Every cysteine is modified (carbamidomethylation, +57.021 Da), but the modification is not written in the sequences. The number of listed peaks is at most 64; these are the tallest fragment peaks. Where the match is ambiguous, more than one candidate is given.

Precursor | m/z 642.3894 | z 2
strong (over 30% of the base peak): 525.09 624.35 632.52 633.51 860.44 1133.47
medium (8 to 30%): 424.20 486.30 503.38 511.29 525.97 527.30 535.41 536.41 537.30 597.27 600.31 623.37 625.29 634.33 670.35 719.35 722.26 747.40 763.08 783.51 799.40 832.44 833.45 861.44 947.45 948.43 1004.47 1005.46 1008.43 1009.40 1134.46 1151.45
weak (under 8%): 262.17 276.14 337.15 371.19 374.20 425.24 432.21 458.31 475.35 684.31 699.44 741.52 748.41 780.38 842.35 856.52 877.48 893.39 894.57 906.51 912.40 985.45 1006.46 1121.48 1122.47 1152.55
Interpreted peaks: 337.15 = y_3+; 424.20 = y_4+; 684.31 = y_6+; 1008.43 = y_9+; 1121.48 = y_10+; 276.14 = b_2+; 486.30 = b_4+; 600.31 = b_5+; 747.40 = b_6+; 860.44 = b_7+; 947.45 = b_8+; 1004.47 = b_9+; 1133.47 = b_10+; 262.17 = y_2-H2O+; 780.38 = y_7-H2O+; 893.39 = y_8-H2O+; 842.35 = b_7-H2O+; 458.31 = a_4+; 719.35 = a_6+; 832.44 = a_7+; 633.51 = parent-H2O++; 425.24 = y_4+ isotope; 748.41 = b_6+ isotope; 861.44 = b_7+ isotope; 948.43 = b_8+ isotope; 1009.40 = y_9+ isotope; 1122.47 = y_10+ isotope; 1134.46 = b_10+ isotope
Top hit: R(+6.02)LPLNFLSGEK(+4.03)
Confidence in the match: high
Molecular formula: C52[13C]6H92[2H]4N16O16 | Calculated monoisotopic mass: 1282.7643 Da | Error: -0.0 ppm | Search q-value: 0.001 | Source protein: N-alpha-acetyltransferase 15, NatA auxiliary subunit (NAA15, Q9BXJ9) | Protein positions: 295-305 | Measured neutral mass: 1282.764 Da | Residues the ladder does not order: P3-L4

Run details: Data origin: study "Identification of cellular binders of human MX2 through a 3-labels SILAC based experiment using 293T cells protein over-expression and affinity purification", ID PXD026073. The specimen is from Homo sapiens. Sample conditions: strain: 293T; material: cell lysate; extract: streptavidin affinity purification. Protease used: trypsin. MS used: LTQ Orbitrap Velos. Fragment tolerance: 0.5 m/z.